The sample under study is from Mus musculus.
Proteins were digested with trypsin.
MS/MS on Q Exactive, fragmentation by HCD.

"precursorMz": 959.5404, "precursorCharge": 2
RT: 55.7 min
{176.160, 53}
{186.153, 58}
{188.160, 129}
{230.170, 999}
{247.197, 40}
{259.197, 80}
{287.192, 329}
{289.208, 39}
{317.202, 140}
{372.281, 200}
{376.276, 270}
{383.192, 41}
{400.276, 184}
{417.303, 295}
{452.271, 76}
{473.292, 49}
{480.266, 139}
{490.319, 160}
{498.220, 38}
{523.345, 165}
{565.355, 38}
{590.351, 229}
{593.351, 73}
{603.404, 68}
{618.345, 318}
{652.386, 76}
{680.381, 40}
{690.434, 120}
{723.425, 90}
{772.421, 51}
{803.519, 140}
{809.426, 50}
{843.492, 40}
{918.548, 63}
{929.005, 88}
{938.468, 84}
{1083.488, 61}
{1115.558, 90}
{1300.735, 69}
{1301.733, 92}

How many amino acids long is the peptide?
It has 13 residues.

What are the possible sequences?
- [+229.1629]-GLW[+31.9898]PGVEDLSLNK[+229.1629]	0.90

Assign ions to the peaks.
376.276 y(1), 490.319 y(2), 603.404 y(3), 690.434 y(4), 803.519 y(5), 918.548 y(6), 1300.735 y(10), 287.192 b(1), 400.276 b(2), 618.345 b(3), 772.421 b(5), 1115.558 b(8), 473.292 y(2)-NH3, 259.197 a(1), 372.281 a(2), 590.351 a(3), 383.192 internal PGVE, 498.220 internal PGVED, 230.170 whole tag, 1301.733 y(10) 13C

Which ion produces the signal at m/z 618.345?
What appears at m/z 618.345 is b(3), namely the first 3 residues (GLW), charge 1+.

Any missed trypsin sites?
No, none.

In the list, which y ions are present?
y1, y2, y3, y4, y5, y6 and y10.

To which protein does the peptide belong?
Lysophospholipid acyltransferase 5 (Lpcat3, Q91V01), residues 18 to 30.